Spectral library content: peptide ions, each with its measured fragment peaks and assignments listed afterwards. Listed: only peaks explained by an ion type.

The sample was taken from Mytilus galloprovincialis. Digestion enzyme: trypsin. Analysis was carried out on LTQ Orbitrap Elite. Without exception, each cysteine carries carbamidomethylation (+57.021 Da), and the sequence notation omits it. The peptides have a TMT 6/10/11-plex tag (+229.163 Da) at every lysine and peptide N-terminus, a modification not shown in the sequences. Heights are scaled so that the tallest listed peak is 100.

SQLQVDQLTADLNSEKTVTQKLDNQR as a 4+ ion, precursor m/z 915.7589
101.070 11 Q immonium
175.119 18 y1
230.170 42 tag ion
244.093 14 internal DQ
317.202 11 b1
343.161 11 internal QVD
417.220 45 y3
530.350 11 a3
532.248 9 y4
558.345 67 b3
658.409 12 a4
686.403 100 b4
785.473 38 b5
900.499 83 b6
1000.562 11 a7
1003.071 8 y13²⁺
1028.557 51 b7
1141.643 9 b8
1231.699 16 y8
1428.755 17 b11
1431.812 16 y10
2102.160 9 y14-NH3
2119.195 14 y14
2232.268 21 y15
2347.298 30 y16
2418.334 32 y17
2519.383 61 y18
2632.474 17 y19
2743.488 9 y20-NH3
Estimated confidence: 99%